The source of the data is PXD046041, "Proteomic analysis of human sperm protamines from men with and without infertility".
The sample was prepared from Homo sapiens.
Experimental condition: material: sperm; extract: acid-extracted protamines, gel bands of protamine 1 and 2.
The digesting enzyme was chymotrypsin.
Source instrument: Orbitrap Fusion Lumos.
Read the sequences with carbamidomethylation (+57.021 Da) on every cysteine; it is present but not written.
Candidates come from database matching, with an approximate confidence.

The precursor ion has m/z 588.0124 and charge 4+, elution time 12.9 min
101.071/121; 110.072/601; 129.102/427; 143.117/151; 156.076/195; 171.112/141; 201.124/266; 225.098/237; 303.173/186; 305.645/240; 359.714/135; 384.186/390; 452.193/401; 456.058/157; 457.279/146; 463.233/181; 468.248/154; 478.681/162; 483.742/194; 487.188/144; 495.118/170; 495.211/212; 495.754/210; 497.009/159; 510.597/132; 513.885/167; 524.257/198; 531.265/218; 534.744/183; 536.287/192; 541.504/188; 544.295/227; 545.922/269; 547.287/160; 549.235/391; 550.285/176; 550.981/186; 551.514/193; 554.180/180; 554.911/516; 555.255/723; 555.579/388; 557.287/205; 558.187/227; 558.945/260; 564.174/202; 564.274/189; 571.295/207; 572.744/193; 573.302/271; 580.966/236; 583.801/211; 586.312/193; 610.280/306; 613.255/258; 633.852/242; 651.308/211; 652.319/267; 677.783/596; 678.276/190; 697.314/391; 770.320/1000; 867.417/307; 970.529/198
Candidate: HGQEQGHHGQEEQGLSPEHVE (0.90)
PTMs: none
Formula: C96H141N33O37
Theoretical neutral mass: 2348.0166 Da
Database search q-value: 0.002
From protein: Protamine-2 (PRM2, P04554)
Organism: Homo sapiens
Measured neutral mass: 2348.020 Da
Cleavage: one end was not made by the enzyme
Peaks accounted for:
101.071  Q immonium
110.072  H immonium
305.645  y5++
384.186  y3+
452.193  b4+
463.233  internal PEHV
495.211  y4-H2O+
513.885  b14+++
610.280  y5+
613.255  b11++
677.783  b12++
697.314  y6+
770.320  b14++
867.417  y8+